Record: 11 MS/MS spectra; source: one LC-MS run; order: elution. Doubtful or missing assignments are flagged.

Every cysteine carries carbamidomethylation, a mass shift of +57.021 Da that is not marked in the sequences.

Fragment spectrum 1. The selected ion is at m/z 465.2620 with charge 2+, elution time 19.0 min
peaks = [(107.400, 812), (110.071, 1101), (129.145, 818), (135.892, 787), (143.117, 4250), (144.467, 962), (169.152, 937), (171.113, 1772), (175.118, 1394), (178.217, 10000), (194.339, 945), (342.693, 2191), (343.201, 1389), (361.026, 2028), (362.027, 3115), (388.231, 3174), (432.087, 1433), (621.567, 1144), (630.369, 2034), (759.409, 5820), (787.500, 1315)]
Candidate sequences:
1. AVEK[+114.0429]AAAR (almost certain, 99%)
Formula: C38H68N14O13
Calculated mass: 928.5090 Da
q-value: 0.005
Ions assigned:
- y(1), 175.118
- y(4), 388.231
- y(5), 630.369
- y(6), 759.409
- b(2), 171.113
- a(2), 143.117

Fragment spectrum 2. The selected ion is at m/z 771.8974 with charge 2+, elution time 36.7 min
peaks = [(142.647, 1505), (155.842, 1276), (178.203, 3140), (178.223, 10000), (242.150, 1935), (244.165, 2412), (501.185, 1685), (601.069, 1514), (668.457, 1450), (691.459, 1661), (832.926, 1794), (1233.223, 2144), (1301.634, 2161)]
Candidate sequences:
1. LQASNVTNK[+114.0429]NDPK (about even, 60%)
Ions assigned:
- y(2), 244.165
- y(11), 1301.634
- b(2), 242.150

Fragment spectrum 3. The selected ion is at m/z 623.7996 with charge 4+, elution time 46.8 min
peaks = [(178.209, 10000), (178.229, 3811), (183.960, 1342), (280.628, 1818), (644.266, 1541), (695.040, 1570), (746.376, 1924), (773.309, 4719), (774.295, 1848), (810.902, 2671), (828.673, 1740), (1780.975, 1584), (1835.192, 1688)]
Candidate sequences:
1. RGEGEDEVEEESTALQK[+114.0429]TDKK (less likely, 30%)
2. RGEGEDEVEEESTALQKTDK[+114.0429]K (less likely, 25%)
Same sequence; the site is what is uncertain.
Ions assigned, assuming the first:
- y(12)++, 746.376
- y(13)++, 810.902
- b(6), 644.266
- b(7), 773.309

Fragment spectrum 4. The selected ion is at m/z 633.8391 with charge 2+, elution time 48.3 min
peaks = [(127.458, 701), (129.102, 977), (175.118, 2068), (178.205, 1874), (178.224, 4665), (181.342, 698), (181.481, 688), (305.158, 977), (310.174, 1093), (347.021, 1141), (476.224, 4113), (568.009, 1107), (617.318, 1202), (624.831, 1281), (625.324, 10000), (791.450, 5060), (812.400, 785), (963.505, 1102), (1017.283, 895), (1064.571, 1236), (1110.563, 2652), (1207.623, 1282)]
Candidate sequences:
1. RFGDK[+114.0429]LNFR (almost certain, 99%)
Formula: C56H87N19O15
Calculated mass: 1265.6629 Da
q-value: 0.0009
Ions assigned:
- y(1), 175.118
- y(5), 791.450
- y(7), 963.505
- y(8), 1110.563
- b(4), 476.224
- y(2)-NH3, 305.158
- prec-H2O++, 624.831
- prec-NH3++, 625.324

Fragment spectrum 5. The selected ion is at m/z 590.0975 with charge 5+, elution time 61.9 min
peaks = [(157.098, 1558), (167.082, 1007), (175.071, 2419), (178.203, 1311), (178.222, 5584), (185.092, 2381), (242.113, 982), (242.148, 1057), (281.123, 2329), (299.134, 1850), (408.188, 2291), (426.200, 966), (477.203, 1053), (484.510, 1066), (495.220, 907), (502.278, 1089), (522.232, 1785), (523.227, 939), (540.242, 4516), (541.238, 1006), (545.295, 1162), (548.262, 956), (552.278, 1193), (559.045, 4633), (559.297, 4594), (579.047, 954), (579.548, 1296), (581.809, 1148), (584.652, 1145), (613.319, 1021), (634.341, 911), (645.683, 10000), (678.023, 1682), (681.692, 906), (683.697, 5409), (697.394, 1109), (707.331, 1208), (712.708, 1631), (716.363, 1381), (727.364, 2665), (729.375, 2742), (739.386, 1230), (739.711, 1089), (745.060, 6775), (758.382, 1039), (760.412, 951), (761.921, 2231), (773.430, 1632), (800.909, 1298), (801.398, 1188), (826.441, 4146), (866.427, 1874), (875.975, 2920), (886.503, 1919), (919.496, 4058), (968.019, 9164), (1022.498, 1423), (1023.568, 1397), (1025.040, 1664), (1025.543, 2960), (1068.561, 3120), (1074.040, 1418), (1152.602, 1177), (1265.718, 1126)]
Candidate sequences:
1. SSPSGPSNPSNPSVEEKLEHLEK[+114.0429]QVR (almost certain, 99%)
Formula: C123H200N38O46
Calculated mass: 2945.4479 Da
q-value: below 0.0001
Ions assigned:
- y(5), 773.430
- y(6), 886.503
- y(7), 1023.568
- y(8), 1152.602
- y(10)++, 697.394
- y(11)++, 761.921
- y(12)++, 826.441
- y(13)++, 875.975
- y(14)++, 919.496
- y(15)++, 968.019
- y(15)+++, 645.683
- y(16)++, 1025.040
- y(16)+++, 683.697
- y(17)++, 1068.561
- y(17)+++, 712.708
- y(18)+++, 745.060
- b(2), 175.071
- b(6)-H2O, 495.220
- int SP-CO, 157.098
- int SP-H2O, 167.082
- int SP, 185.092
- int PSG, 242.113
- int PSN-H2O, 281.123
- int PSN, 299.134
- int PSGPS, 426.200
- int PSGPSN, 540.242
- y(16)++ iso1, 1025.543

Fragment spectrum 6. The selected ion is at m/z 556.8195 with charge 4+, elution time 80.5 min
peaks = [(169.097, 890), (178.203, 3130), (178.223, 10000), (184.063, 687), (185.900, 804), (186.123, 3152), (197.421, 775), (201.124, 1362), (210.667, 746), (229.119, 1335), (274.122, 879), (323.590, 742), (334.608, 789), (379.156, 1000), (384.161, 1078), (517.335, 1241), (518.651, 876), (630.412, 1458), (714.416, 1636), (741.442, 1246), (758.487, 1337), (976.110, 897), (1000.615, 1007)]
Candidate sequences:
1. NVDILKDPETVK[+114.0429]QLGSILK (about even, 45%)
2. NVDILK[+114.0429]DPETVKQLGSILK (less likely, 15%)
Same sequence; the site is what is uncertain.
Ions assigned, assuming the first:
- y(5), 517.335
- y(6), 630.412
- y(7), 758.487
- y(8), 1000.615
- y(7)-NH3, 741.442
- a(2), 186.123

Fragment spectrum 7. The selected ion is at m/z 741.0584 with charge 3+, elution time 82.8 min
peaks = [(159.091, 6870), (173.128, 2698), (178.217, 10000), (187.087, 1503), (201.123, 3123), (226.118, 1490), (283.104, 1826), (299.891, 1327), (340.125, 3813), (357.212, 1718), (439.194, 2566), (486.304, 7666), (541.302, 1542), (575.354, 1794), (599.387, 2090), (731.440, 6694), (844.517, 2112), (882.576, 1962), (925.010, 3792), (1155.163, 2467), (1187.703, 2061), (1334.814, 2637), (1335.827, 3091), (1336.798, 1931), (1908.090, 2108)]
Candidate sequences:
1. EGWPSSAYGVTK[+114.0429]IGVTVLSR (highly likely, 90%)
Formula: C99H157N27O31
Calculated mass: 2220.1539 Da
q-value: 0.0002
Ions assigned:
- y(5), 575.354
- y(7), 731.440
- y(8), 844.517
- y(10), 1187.703
- y(17)++, 925.010
- y(7)-H2O++, 357.212
- immonium W, 159.091

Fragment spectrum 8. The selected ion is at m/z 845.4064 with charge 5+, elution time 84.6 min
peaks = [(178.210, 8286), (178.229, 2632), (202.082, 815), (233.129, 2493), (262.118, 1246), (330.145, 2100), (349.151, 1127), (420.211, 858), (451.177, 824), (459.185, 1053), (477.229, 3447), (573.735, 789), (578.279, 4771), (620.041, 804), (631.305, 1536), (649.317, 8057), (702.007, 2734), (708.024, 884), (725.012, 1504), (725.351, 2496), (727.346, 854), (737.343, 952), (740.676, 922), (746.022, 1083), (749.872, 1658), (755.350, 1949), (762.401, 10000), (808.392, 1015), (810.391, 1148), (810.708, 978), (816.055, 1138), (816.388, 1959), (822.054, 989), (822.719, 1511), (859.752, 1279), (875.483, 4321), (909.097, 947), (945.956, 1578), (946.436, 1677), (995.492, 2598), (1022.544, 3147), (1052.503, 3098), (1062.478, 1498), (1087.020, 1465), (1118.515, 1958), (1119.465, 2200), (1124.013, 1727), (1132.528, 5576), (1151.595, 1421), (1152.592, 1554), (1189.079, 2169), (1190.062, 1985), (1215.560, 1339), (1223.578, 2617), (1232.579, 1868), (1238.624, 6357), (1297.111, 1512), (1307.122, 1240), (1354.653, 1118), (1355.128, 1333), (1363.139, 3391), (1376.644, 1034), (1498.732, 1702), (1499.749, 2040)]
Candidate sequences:
1. SNTTSK[+114.0429]PSHLVDAHTAEVNCLSFNPYSEFILATGSADK (highly likely, 90%)
Formula: C182H280N50O64S
Calculated mass: 4221.9913 Da
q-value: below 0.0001
Ions assigned:
- y(4), 420.211
- y(5), 477.229
- y(6), 578.279
- y(7), 649.317
- y(8), 762.401
- y(9), 875.483
- y(10), 1022.544
- y(11), 1151.595
- y(12), 1238.624
- y(14), 1498.732
- y(14)++, 749.872
- b(2), 202.082
- b(17)++, 945.956
- b(18)++, 995.492
- b(19)++, 1052.503
- b(19)+++, 702.007
- b(20)++, 1132.528
- b(20)+++, 755.350
- b(21)++, 1189.079
- b(22)++, 1232.579
- b(22)+++, 822.054
- b(24)++, 1363.139
- b(24)+++, 909.097
- y(7)-H2O, 631.305
- b(20)-NH3++, 1124.013
- b(22)-H2O++, 1223.578
- b(23)-H2O++, 1297.111
- int FN, 262.118
- int SFN, 349.151
- y(11) iso1, 1152.592

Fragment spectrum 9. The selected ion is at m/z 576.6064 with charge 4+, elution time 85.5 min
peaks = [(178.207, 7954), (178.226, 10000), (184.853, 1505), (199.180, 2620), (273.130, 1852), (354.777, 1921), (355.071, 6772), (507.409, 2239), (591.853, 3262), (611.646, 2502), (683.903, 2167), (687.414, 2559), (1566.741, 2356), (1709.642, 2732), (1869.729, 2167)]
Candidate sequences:
1. LLQLLNK[+114.0429]ALPCITRPVVLK (about even, 60%)
Ions assigned:
- y(10)++, 591.853
- y(12)++, 683.903
- a(2), 199.180

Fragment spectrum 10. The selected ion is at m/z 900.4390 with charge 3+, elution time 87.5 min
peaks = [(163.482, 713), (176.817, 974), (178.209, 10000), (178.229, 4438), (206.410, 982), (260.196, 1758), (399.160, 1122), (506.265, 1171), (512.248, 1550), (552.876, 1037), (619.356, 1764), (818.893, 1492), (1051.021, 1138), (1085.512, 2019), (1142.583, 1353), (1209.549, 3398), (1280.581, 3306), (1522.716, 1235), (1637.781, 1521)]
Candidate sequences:
1. SGNTGIATTFINK[+114.0429]ACDESVLMDLK (highly likely, 90%)
Formula: C113H187N31O41S2
Calculated mass: 2698.2942 Da
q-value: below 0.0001
Ions assigned:
- y(2), 260.196
- y(4), 506.265
- y(5), 619.356
- y(10), 1209.549
- y(11), 1280.581
- y(12), 1522.716
- y(13)++, 818.893
- y(18)++, 1085.512
- b(5)-H2O, 399.160
- b(6)-H2O, 512.248

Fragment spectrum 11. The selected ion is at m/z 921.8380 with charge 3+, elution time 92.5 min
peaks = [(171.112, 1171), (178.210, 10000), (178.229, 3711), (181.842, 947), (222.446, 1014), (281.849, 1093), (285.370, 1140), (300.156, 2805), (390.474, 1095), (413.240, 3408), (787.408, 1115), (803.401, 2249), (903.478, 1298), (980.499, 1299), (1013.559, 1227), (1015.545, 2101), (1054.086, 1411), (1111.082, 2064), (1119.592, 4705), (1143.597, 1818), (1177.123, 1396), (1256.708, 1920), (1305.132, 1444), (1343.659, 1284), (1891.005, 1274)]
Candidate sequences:
1. AVELLPDGTANLAK[+114.0429]LQLVVENSAQR (highly likely, 90%)
Formula: C119H203N35O40
Calculated mass: 2762.4927 Da
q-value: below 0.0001
Ions assigned:
- y(7), 803.401
- y(9), 1015.545
- y(10), 1143.597
- y(11), 1256.708
- y(18)++, 1013.559
- y(20)++, 1119.592
- b(2), 171.112
- b(3), 300.156
- b(4), 413.240
- y(20)-NH3++, 1111.082

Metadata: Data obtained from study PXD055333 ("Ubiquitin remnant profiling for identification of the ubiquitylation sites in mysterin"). Organism(s): Homo sapiens. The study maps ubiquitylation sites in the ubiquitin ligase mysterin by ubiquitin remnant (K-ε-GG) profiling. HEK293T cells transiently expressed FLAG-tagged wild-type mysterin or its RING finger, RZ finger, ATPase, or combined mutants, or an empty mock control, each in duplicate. Recorded for this sample: strain: HEK293T; material: cells; genotype: mysterin ATPase mutant (K2426A/K2775A) overexpression; extract: K-ε-GG ubiquitin remnant peptide enrichment. Protease for the digest: trypsin. Recorded with HCD fragmentation (instrument: Orbitrap Fusion Lumos).